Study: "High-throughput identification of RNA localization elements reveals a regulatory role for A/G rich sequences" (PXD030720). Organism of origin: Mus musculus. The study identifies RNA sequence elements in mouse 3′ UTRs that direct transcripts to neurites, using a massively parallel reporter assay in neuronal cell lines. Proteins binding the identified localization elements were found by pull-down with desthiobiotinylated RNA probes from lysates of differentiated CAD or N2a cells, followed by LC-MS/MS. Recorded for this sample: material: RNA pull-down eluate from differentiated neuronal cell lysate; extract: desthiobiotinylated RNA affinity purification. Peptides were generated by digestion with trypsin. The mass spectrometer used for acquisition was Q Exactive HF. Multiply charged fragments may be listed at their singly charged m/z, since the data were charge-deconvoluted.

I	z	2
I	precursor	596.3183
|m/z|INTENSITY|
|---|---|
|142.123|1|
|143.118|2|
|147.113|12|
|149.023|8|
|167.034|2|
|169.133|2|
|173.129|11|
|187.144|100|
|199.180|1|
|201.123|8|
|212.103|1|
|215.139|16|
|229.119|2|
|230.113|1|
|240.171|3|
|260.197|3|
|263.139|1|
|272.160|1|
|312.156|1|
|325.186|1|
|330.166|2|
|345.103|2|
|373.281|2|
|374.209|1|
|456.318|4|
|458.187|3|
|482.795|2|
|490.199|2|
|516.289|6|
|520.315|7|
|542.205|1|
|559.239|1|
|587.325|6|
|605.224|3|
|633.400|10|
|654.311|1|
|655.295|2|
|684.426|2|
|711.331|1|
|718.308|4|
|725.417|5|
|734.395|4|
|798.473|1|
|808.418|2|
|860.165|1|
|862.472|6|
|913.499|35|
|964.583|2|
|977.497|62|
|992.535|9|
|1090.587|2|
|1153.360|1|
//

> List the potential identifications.
TLDNDIM(ox)LIK
Confidence: almost certain, 99%
Lower-ranked matches: none found

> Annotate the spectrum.
147.113,y1+
187.144,a2+
201.123,internal LD-CO
215.139,b2+
229.119,internal LD
260.197,y2+
312.156,b3-H2O+
330.166,b3+
345.103,internal DND
373.281,y3+
374.209,internal IM(ox)L
456.318,y4-CH4SO+
458.187,internal LDND
490.199,internal NDIM(ox)
520.315,y4+
542.205,b5-NH3+
559.239,b5+
633.400,y5+
654.311,b6-H2O+
655.295,b6-NH3+
684.426,y6-CH4SO+
798.473,y7-CH4SO+
862.472,y7+
913.499,y8-CH4SO+
977.497,y8+
1090.587,y9+

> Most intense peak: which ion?
The m/z 187.144 peak is a2+, meaning the first 2 residues (TL), charge 1+, minus CO.

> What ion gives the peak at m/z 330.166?
Identity of m/z 330.166: b3+ - the first 3 residues (TLD), charge 1+.

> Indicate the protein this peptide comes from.
Anionic trypsin-2 (Prss2, P07146), residues 103 to 112; it is shared, with other genes numbering 3.

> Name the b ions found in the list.
b2, b3 and b5.